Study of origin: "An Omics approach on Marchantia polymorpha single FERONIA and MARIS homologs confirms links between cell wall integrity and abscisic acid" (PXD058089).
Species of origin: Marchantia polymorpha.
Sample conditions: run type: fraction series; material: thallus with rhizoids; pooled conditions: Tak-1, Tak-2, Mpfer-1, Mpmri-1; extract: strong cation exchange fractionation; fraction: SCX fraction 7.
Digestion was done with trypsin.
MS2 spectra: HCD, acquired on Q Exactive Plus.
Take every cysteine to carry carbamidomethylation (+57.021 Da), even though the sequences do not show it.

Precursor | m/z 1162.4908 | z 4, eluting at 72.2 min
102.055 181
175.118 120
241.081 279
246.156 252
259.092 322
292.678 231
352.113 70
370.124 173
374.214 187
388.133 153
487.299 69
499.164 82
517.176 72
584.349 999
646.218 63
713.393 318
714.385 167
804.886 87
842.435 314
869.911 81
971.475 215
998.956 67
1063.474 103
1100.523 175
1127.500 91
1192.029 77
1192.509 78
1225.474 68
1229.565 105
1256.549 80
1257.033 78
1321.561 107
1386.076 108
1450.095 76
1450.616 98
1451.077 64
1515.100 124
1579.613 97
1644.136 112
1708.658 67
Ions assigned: 584.349 y5; 259.092 internal EE; 713.393 y6; 842.435 y7; 241.081 internal EE-H2O; 246.156 y2; 292.678 y5(2+); 971.475 y8; 374.214 y3; 102.055 E immonium; 1100.523 y9; 370.124 internal EEE-H2O; 388.133 internal EEE; 175.118 y1; 1229.565 y10; 1127.500 b18(2+); 804.886 b13(2+); 1256.549 b20(2+); 1192.029 b19(2+); 1450.095 b23(2+); 517.176 internal EEEE; 487.299 y4
Sequence: VLKEEDKHEEELEEEEEEEEEEEEEEEEEEEEPLQAR selected as M+3 - 90%
Formula: C189H287N45O91; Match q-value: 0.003; Protein: ARID domain-containing protein (AXG93_1962s1690, A0A176WG42); Protein positions: 112-148; Taxon: Marchantia polymorpha